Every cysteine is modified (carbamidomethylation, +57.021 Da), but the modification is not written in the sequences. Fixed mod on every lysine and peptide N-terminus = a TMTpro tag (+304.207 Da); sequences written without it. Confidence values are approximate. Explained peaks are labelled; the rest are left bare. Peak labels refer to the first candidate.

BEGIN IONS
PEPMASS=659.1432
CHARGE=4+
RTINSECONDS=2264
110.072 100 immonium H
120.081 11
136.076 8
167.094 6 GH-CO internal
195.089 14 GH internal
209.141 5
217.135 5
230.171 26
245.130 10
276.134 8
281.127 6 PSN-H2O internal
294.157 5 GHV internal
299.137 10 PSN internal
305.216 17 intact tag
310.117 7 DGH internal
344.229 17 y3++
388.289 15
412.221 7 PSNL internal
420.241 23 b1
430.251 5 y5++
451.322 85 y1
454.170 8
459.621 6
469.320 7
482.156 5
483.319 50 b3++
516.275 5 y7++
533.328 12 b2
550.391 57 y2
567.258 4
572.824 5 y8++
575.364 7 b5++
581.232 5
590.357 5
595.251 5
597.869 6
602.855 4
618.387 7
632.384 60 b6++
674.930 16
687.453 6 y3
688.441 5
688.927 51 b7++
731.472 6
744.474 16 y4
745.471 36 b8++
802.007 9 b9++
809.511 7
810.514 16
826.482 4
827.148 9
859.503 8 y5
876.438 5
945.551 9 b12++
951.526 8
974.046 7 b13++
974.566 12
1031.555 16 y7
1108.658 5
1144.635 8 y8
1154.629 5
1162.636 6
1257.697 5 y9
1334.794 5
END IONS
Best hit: DIKPSNLLLGDDGHVK (prob. 0.99)
Chemical formula: C99[13C]21H200N24[15N]6O34
Precursor mass error: +2.5 ppm
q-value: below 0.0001
Protein match: Calcium/calmodulin-dependent protein kinase kinase 1 (Camkk1, Q8VBY2)
Taxon: Mus musculus
Neutral mass: 2632.544 Da

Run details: In terms of species, the sample is from Mus musculus. The sample: material: medial prefrontal cortex. The protein sample was treated with trypsin for digestion. Recorded on Orbitrap Fusion Lumos.